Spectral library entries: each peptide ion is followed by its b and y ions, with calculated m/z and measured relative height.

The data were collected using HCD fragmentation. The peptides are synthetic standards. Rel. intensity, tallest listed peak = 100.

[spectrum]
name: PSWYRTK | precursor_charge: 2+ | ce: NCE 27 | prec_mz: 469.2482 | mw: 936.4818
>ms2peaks
147.113, 2% y1
185.092, 27% b2
248.160, 2% y2
345.672, 1% b5²⁺
371.171, 3% b3
377.206, 9% y5²⁺
396.195, 1% b6²⁺
404.262, 5% y3
420.722, 13% y6²⁺
567.325, 24% y4
690.336, 3% b5
753.404, 65% y5
791.383, 2% b6
840.436, 100% y6

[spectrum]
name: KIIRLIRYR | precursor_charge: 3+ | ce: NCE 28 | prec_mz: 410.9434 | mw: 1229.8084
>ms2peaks
175.119, 34% y1
242.186, 5% b2
304.187, 4% y4²⁺
338.182, 13% y2
355.270, 3% b3
360.729, 8% y5²⁺
438.780, 9% y6²⁺
447.324, 25% b7²⁺
494.283, 9% y3
495.322, 72% y7²⁺
528.856, 12% b8²⁺
551.864, 100% y8²⁺

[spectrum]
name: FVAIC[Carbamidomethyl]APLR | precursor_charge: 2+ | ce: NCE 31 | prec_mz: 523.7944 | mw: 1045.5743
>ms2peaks
175.119, 4% y1
247.144, 30% b2
308.665, 4% y5²⁺
318.181, 19% b3
365.207, 4% y6²⁺
385.256, 7% y3
400.726, 1% y7²⁺
431.265, 1% b4
456.293, 10% y4
616.324, 49% y5
729.408, 24% y6
800.445, 100% y7
899.513, 4% y8

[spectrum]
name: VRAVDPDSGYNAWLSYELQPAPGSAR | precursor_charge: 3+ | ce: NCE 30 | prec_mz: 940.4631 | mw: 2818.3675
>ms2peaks
175.119, 4% y1
244.135, 4% y5²⁺
246.156, 1% y2
256.177, 1% b2
279.653, 1% y6²⁺
327.214, 1% b3
328.180, 3% y7²⁺
333.188, 1% y3
390.210, 2% y4
426.282, 3% b4
449.225, 1% b9²⁺
487.262, 26% y5
530.757, 1% b10²⁺
541.309, 24% b5
558.299, 4% y6
587.778, 4% b11²⁺
623.297, 14% b12²⁺
638.320, 3% y12²⁺
655.352, 100% y7
716.336, 9% b13²⁺
753.389, 5% b7
772.878, 6% b14²⁺
783.411, 16% y8
816.394, 4% b15²⁺
840.421, 2% b8
896.495, 14% y9
897.926, 1% b16²⁺
962.447, 3% b17²⁺
1025.537, 9% y10
1174.549, 3% b11
1188.601, 6% y11
1245.586, 15% b12
1275.633, 14% y12
1388.717, 6% y13
1431.665, 6% b13
1544.749, 4% b14
1574.796, 1% y14
1631.781, 2% b15
1645.833, 1% y15

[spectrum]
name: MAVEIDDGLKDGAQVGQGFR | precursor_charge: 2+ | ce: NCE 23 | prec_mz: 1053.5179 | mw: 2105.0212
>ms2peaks
175.119, 18% y1
203.085, 15% b2
379.209, 14% y3
431.196, 37% b4
544.280, 23% b5
564.289, 31% y5
659.307, 32% b6
663.357, 29% y6
724.368, 24% y14²⁺
774.334, 85% b7
781.882, 14% y15²⁺
791.416, 29% y7
838.424, 56% y16²⁺
902.945, 40% y17²⁺
919.474, 84% y9
944.439, 21% b9
952.479, 13% y18²⁺
1034.501, 64% y10
1162.596, 55% y11
1187.561, 49% b11
1332.702, 100% y13
1447.729, 31% y14
1542.747, 16% b15
1562.756, 22% y15